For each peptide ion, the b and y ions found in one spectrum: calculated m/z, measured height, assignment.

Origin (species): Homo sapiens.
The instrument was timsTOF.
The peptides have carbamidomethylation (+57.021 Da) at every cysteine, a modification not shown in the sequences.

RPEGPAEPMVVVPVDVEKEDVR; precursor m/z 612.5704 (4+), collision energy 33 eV
'254.161': 24 b_2 / '274.187': 20 y_2 / '369.182': 21 b_7(2+) / '389.214': 16 y_3 / '417.709': 28 b_8(2+) /
'440.225': 30 b_4 / '483.229': 29 b_9(2+) / '495.249': 25 y_8(2+) / '518.257': 19 y_4 / '537.278': 13 b_5 /
'544.783': 33 y_9(2+) / '593.309': 100 y_10(2+) / '608.315': 48 b_6 / '642.843': 51 y_11(2+) / '646.352': 9 y_5 /
'692.378': 22 y_12(2+) / '737.358': 73 b_7 / '741.912': 16 y_13(2+) / '775.394': 16 y_6 / '807.432': 16 y_14(2+) /
'855.958': 13 y_15(2+) / '874.463': 8 y_7 / '965.451': 15 b_9 / '989.490': 19 y_8 / '1064.519': 10 b_10 /
'1088.558': 11 y_9 / '1185.611': 17 y_10 / '1284.679': 22 y_11

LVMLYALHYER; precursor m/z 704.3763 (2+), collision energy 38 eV
'213.160': 30 b_2 / '344.200': 29 b_3 / '457.284': 23 b_4 / '467.225': 20 y_3 / '604.284': 63 y_4 /
'620.348': 15 b_5 / '691.385': 33 b_6 / '717.368': 27 y_5 / '788.405': 100 y_6 / '804.469': 14 b_7 /
'951.468': 47 y_7 / '1064.552': 10 y_8 / '1104.591': 13 b_9 / '1195.593': 50 y_9 / '1233.634': 16 b_10 /
'1294.661': 19 y_10

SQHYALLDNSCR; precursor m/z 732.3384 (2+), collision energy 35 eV
'353.157': 87 b_3 / '516.220': 75 b_4 / '651.252': 42 y_5 / '700.341': 100 b_6 / '764.336': 55 y_6 /
'877.420': 32 y_7 / '948.457': 52 y_8 / '1111.520': 31 y_9

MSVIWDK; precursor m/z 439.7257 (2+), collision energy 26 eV
'219.080': 10 b_2 / '262.140': 26 y_2 / '431.232': 8 b_4 / '448.219': 77 y_3 / '561.303': 67 y_4 /
'660.372': 48 y_5 / '732.339': 6 b_6 / '747.404': 100 y_6

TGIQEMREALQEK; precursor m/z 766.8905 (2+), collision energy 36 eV
'276.155': 54 y_2 / '404.214': 53 y_3 / '517.298': 74 y_4 / '588.335': 100 y_5 / '816.403': 42 b_7 /
'945.446': 74 b_8 / '1016.483': 25 b_9